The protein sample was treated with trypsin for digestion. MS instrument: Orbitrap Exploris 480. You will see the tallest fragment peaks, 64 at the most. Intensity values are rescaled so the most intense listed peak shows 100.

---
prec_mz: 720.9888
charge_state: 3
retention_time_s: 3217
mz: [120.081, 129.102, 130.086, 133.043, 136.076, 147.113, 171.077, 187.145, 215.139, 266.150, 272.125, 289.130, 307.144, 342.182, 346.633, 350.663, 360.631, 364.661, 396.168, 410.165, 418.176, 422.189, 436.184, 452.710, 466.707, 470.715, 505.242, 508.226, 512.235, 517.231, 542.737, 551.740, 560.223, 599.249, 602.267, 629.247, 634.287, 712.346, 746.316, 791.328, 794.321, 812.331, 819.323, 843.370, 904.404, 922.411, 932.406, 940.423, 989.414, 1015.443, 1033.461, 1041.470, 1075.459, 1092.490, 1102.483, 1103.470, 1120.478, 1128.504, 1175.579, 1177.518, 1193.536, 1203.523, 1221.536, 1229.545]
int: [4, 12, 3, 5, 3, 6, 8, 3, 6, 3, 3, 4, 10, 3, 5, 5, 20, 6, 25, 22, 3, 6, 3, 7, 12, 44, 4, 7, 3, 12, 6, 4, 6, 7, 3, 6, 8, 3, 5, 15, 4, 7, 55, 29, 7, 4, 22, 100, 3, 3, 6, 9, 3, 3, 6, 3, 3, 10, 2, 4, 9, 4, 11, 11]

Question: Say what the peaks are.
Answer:
ion	m/z
y1	147.113
y2	307.144
y3	436.184
y4	599.249
y5	746.316
y6	843.370
y6++	422.189
y7	940.423
y7++	470.715
y8	1041.470
y9	1128.504
y10	1229.545
b5	560.223
b6++	360.631
b7	819.323
b7++	410.165
b8	932.406
b8++	466.707
b9	1033.461
b9++	517.231
b10	1120.478
b11	1221.536
y1-H2O	129.102
y1-NH3	130.086
y2-H2O	289.130
y3-H2O	418.176
y5-H2O++	364.661
y7-H2O	922.411
y8-H2O++	512.235
y12-H2O++	712.346
b9-H2O	1015.443
b9-H2O++	508.226
b10-H2O	1102.483
b10-NH3	1103.470
b10-H2O++	551.740
b11-H2O	1203.523
b11-H2O++	602.267
a1	133.043
a7	791.328
a10	1092.490
a11	1193.536
LT-CO internal	187.145
LT internal	215.139
PPF internal	342.182
PPFY internal	505.242
PPFYE internal	634.287
PPFYEC[Carbamidomethyl] internal	794.321
immonium F	120.081
immonium Y	136.076

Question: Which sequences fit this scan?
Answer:
  C[Carbamidomethyl]GRGEC[Carbamidomethyl]VLTSTPPFYEC[Carbamidomethyl]K 99%

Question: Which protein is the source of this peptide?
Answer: trypsin (A0A8C4NXA2), residues 110 to 127 (not unique: other genes encoding it, 1).